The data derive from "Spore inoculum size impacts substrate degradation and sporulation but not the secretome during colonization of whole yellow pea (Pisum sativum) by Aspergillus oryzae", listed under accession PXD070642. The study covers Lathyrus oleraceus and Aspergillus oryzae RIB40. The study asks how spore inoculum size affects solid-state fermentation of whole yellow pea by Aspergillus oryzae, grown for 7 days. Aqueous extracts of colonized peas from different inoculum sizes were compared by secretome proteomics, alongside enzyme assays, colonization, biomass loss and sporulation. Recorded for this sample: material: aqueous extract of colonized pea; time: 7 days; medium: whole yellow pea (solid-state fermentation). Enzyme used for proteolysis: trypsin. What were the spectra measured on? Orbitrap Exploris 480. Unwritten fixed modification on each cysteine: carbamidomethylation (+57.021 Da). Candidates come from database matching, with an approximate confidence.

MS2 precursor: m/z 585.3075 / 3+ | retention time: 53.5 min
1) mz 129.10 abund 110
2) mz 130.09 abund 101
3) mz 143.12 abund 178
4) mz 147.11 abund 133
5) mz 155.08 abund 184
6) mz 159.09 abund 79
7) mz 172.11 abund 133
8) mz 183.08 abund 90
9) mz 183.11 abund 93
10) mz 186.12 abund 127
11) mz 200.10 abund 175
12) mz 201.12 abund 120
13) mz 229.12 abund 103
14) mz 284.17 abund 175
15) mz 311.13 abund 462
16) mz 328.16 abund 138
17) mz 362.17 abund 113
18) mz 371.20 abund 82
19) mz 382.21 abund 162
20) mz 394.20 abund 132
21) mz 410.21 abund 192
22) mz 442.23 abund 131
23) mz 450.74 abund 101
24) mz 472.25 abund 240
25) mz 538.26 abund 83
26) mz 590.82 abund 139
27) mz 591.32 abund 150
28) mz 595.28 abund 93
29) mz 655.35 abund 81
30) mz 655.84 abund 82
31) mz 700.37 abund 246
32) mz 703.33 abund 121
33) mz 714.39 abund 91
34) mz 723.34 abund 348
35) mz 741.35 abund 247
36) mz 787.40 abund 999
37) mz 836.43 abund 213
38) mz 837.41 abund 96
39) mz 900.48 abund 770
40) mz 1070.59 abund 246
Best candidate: QAQVEQGIISDITSHK
How sure: firm, 99%
Mods: none | Theoretical neutral mass: 1752.9006 Da | Error: +0.0 ppm | Bonds covered: 11 of 15 | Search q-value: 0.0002 | Residues whose order the peaks leave open: Q1-A2, V4-Q6, D11-I12
Ions assigned: {"787.40": "y7", "900.48": "y8", "311.13": "b3-NH3", "723.34": "b7-H2O", "741.35": "b7", "1070.59": "y10", "700.37": "y6", "472.25": "y4", "836.43": "b8-H2O", "410.21": "b4-NH3", "284.17": "y2", "200.10": "b2", "591.32": "y11-NH3²⁺", "590.82": "y11-H2O²⁺", "328.16": "b3", "147.11": "y1", "172.11": "a2", "394.20": "y7²⁺", "442.23": "y8-NH3²⁺", "201.12": "int. IS", "129.10": "y1-H2O", "229.12": "int. VE", "130.09": "y1-NH3", "450.74": "y8²⁺", "837.41": "b8-NH3", "183.11": "int. IS-H2O", "183.08": "b2-NH3", "538.26": "b5-H2O", "655.84": "y12-NH3²⁺", "371.20": "y3", "655.35": "y12-H2O²⁺"}